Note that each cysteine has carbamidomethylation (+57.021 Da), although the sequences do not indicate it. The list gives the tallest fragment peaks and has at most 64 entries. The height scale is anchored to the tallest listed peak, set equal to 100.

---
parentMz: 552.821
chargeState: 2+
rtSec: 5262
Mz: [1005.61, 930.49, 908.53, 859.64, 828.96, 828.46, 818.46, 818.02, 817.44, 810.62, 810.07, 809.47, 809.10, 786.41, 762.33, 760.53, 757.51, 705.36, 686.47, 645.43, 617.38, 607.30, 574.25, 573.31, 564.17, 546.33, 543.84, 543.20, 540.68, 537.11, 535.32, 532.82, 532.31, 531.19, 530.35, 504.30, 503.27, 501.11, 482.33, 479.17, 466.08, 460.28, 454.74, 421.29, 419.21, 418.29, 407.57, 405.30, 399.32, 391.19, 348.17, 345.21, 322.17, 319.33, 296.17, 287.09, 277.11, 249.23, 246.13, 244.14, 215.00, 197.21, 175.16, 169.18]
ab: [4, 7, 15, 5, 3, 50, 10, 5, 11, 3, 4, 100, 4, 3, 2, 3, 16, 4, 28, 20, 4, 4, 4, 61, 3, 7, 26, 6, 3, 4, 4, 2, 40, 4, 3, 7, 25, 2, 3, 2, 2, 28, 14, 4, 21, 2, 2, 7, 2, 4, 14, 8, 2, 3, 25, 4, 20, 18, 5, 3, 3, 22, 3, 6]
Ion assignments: y1 at 175.16; y2 at 246.13; a2 at 249.23; b2 at 277.11; y3 at 345.21; b3 at 348.17; a4 at 391.19; b4 at 419.21; y4 at 460.28; b5 at 532.31; precursor-18^2 at 543.84; y5 at 573.31; y5 isotope at 574.25; a6 at 617.38; b6 at 645.43; y6 at 686.47; y7 at 757.51; b7 at 760.53; y8 at 828.46; b9 at 930.49
Shortlist:
#1 LYAAILDVAR: 99%
Formula: C51H85N13O14 | Monoisotopic mass: 1103.6339 Da | Matched intensity: 52% | Bonds covered: 8 of 9 | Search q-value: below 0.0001 | From protein: Vacuolar protein sorting-associated protein 51 homolog (AB1Y20_016663, A0AB34IBC8) | Position in protein: 480-489 | Order not shown by the fragments: L1-Y2

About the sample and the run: The biological material was derived from Prymnesium parvum. The sample: strain: 12B1; material: lyophilized cell pellet; extract: tryptic peptides (urea/SDS lysate). Enzymatic digestion was performed using trypsin. Acquired on Orbitrap Fusion with CID. Fragment m/z values are accurate only to about 0.5.